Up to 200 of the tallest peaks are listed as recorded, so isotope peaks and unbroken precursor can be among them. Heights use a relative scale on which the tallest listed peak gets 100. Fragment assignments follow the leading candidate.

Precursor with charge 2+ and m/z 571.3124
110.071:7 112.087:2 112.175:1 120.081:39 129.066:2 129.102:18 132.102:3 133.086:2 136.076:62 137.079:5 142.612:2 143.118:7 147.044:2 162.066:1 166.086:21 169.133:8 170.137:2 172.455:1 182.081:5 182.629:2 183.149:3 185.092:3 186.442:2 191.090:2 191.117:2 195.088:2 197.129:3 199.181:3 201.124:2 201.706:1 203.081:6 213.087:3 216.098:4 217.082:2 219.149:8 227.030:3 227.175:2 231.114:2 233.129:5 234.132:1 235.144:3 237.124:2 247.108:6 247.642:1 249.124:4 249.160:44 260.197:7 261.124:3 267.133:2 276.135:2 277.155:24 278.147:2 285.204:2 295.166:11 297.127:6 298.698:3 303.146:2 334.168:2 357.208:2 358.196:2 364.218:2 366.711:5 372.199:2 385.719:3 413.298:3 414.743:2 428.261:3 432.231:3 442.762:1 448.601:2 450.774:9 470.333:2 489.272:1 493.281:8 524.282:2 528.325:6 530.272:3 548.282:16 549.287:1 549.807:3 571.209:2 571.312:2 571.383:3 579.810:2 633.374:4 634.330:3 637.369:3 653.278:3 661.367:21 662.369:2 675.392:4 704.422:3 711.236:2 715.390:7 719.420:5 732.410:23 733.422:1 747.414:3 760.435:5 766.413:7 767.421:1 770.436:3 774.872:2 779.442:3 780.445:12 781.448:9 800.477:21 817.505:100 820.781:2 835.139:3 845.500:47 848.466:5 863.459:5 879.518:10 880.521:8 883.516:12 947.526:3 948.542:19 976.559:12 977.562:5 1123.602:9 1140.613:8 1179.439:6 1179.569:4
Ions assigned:
m/z 112.087: immonium R-17
m/z 120.081: immonium F
m/z 166.086: y(1)
m/z 285.204: b(2)
m/z 297.127: y(2)
m/z 358.196: b(6)-17^2+
m/z 366.711: b(6)^2+
m/z 413.298: b(3)
m/z 414.743: b(7)-17^2+
m/z 528.325: b(4)
m/z 571.312: parent^2+
m/z 675.392: b(5)
m/z 704.422: a(6)
m/z 715.390: b(6)-17
m/z 732.410: b(6)
m/z 817.505: a(7)
m/z 845.500: b(7)
Best match: KRKDFGIMF (confidence 99%)
Modified residues: none; Molecular formula: C53H84N14O12S; Calculated mass: 1140.6114 Da; Error: -1.0 ppm; Bonds covered: 7 of 8; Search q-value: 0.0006; From protein: Ceramide synthase 6 (CERS6, Q6ZMG9); Position in protein: 201-209; Measured neutral mass: 1140.610 Da

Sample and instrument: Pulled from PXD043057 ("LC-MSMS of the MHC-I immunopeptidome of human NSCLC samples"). The sample was taken from Homo sapiens. Experimental condition: material: lung tumor tissue; clinical group: non-small cell lung carcinoma; extract: MHC class I immunoprecipitation (W6/32), eluted peptides. The peptides were analyzed without enzymatic digestion. Recorded on orbitrap.